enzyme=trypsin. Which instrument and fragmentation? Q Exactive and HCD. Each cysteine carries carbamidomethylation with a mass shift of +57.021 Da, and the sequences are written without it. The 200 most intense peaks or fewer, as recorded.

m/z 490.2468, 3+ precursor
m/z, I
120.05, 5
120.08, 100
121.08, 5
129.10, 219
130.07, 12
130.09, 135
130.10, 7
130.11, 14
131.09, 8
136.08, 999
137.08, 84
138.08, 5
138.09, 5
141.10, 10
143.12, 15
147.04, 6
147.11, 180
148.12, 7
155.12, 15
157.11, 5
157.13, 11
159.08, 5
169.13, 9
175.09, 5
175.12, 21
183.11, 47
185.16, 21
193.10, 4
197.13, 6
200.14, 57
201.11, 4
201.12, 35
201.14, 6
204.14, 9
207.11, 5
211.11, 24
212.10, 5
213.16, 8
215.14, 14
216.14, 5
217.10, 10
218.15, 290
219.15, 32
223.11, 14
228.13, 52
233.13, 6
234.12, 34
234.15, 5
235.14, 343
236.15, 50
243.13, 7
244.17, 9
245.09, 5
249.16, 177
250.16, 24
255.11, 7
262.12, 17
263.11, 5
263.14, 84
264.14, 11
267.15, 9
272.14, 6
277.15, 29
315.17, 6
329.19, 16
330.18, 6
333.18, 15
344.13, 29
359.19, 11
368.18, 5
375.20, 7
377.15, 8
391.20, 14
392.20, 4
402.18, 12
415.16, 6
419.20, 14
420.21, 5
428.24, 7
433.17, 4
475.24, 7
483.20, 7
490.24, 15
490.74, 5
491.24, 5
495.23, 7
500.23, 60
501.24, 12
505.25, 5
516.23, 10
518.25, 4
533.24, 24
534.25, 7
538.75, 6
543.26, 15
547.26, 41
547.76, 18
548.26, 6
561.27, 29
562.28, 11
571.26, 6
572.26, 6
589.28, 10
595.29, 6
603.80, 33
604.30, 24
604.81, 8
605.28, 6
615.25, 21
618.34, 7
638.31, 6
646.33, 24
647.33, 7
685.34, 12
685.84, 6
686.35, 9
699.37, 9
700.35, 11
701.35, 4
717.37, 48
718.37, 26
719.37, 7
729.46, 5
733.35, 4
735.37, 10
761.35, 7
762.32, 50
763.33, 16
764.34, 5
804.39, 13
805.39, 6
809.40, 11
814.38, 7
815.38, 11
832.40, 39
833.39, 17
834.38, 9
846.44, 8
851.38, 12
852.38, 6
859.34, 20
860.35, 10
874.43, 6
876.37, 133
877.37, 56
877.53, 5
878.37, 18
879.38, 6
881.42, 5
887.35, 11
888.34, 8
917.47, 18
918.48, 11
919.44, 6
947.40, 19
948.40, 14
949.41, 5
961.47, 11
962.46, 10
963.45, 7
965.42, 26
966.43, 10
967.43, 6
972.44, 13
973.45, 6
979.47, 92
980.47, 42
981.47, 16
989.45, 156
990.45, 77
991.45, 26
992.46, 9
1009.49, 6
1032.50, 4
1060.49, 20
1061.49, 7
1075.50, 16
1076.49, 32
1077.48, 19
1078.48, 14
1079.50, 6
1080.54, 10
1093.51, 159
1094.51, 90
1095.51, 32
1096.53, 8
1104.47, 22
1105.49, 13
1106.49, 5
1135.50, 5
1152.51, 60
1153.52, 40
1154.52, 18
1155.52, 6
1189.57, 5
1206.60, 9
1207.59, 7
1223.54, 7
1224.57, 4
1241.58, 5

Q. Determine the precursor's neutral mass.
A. The neutral mass is 1467.719 Da, from (m/z − 1.00728) × 3.

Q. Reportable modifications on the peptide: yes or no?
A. No modification to report.

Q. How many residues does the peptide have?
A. 12 residues in total.

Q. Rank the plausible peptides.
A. VYINFDRPMDAK
Est. probability: 0.99

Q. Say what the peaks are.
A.
F immonium 120.08
F immonium 13C 121.08
y1-H2O 129.10
y1-NH3 130.09
y1-NH3 13C 131.09
Y immonium 136.08
Y immonium 13C 137.08
Y immonium 13C2 138.08
y1 147.11
y1 13C 148.12
y2-H2O 200.14
y2-NH3 201.12
y2-H2O 13C 201.14
y2 218.15
y2 13C 219.15
internal-IN 228.13
internal-NF-CO 234.12
a2 235.14
a2 13C 236.15
internal-YI-CO 249.16
internal-YI-CO 13C 250.16
internal-NF 262.12
b2 263.14
b2 13C 264.14
internal-DR 272.14
internal-YI 277.15
y3-H2O 315.17
y3 333.18
internal-PMD 344.13
y6^2 359.19
internal-INF 375.20
internal-NFD 377.15
internal-YIN 391.20
internal-YIN 13C 392.20
internal-PMDA 415.16
internal-FDR 419.20
internal-FDR 13C 420.21
precursor^3 490.24
internal-DRPM 500.23
internal-DRPM 13C 501.24
internal-NFDR 533.24
internal-NFDR 13C 534.25
y9-NH3^2 538.75
y5-H2O 543.26
y9^2 547.26
y9^2 13C 547.76
y9^2 13C2 548.26
y5 561.27
y5 13C 562.28
y10-NH3^2 595.29
y10^2 603.80
y10^2 13C 604.30
y10^2 13C2 604.81
y11^2 685.34
y11^2 13C 685.84
y11^2 13C2 686.35
y6 717.37
y7-H2O 814.38
y7-NH3 815.38
y7 832.40
y8 979.47
y8 13C 980.47
y8 13C2 981.47
y9-H2O 1075.50
y9-NH3 1076.49
y9-NH3 13C 1077.48
y9-NH3 13C2 1078.48
y9 1093.51
y9 13C 1094.51
y9 13C2 1095.51
y10-NH3 1189.57
y10 1206.60
y10 13C 1207.59

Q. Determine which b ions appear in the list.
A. b2.